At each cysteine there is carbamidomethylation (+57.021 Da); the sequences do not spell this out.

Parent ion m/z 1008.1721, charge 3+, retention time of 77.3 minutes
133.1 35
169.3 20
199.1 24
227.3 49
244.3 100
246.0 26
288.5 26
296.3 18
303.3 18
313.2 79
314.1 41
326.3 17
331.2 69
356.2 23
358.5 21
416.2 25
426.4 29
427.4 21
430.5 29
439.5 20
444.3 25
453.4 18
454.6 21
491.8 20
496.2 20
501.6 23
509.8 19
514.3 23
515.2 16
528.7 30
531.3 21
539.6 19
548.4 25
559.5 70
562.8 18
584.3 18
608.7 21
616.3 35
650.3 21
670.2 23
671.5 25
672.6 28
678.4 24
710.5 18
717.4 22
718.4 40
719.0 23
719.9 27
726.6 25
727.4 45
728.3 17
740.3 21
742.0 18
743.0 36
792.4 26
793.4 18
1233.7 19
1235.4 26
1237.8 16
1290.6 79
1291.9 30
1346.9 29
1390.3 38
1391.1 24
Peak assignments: y2 +RK = 303.3, y11^2 = 670.2, y12^2 +P = 718.4, b2 +DQ = 244.3, b3 +S = 331.2, b4 +L = 444.3, b3-H2O = 313.2, y3 or a4 = 416.2, b5-NH3 or y4-NH3 = 514.3, b5 or y4 = 531.3
Putative IDs:
#1 DQSLSSNSILLVSELPEDGFTEEDIRK selected as M+1 - possible, 50%
#2 DQSLSSN[+0.9840]SILLVSELPEDGFTEEDIRK - unlikely, 25%
Precursor neutral mass: 3021.494 Da (M+1 peak)

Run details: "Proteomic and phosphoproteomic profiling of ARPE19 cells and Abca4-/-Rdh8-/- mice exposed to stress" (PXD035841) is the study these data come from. Species listed for the study: Homo sapiens and Mus musculus. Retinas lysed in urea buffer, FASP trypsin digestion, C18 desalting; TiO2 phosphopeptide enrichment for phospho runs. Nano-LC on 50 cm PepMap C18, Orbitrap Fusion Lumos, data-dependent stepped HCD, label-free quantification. Sample conditions: genotype: Abca4-/-Rdh8-/- double knockout; material: retina. Proteolysis was carried out with trypsin. Instrument = Orbitrap Fusion Lumos; fragmentation = HCD. Fragment tolerance: 0.5 m/z.